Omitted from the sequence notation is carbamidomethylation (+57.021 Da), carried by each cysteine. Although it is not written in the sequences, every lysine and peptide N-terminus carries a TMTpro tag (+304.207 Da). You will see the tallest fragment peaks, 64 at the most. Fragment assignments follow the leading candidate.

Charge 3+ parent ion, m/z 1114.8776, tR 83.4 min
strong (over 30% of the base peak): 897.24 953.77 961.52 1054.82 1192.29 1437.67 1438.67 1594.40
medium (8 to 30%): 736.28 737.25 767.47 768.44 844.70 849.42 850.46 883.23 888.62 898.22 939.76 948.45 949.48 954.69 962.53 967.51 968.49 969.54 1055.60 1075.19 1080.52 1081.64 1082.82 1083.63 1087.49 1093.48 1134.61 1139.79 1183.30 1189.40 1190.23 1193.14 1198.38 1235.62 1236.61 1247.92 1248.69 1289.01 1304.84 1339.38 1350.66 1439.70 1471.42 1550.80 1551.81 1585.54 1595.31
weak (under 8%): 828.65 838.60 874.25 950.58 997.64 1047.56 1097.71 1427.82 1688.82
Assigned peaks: {"y6+": 736.28, "y7+ +L": 849.42, "y8+ +V": 948.45, "y9+ +V": 1047.56, "y10+ +S": 1134.61, "y11+ +T": 1235.62, "y12+ +D": 1350.66, "y13+ +S": 1437.67, "y14+ +I": 1550.80, "y15++ +H": 844.70, "y25++": 1427.82, "b4+": 767.47, "b5+ +A": 838.60, "b6+ +E": 967.51, "b7+ +L": 1080.52, "b12++": 828.65, "b13++ +H": 897.24, "b14++ +I": 953.77, "b16++ +SD": 1054.82, "b19++ +TSV": 1198.38, "b20++ +V": 1247.92, "y6+ isotope": 737.25, "b4+ isotope": 768.44, "y7+ isotope": 850.46, "b6+ isotope": 968.49, "b7+ isotope": 1081.64, "y11+ isotope": 1236.61, "y14+ isotope": 1551.81}
Candidates, best first:
1) ALYDAELSQMQTHISDTSVVLSMDNNR (confident)
Formula: C134[13C]7H229N37[15N]2O50S2
Calculated monoisotopic mass: 3341.6192 Da
Share of listed intensity explained: 41%
Observed mass: 3341.611 Da

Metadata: Source organism: Homo sapiens. Sample conditions: material: retina (macular punch inferior to fovea); mixed in multiplex: post-mortem interval 12 h and 18 h, 7 donors; fraction: high pH fraction 26% acetonitrile. The proteins were cleaved with trypsin. Spectra were acquired by CID fragmentation; the instrument was Orbitrap Eclipse. Expect fragment mass errors of up to 0.5 m/z.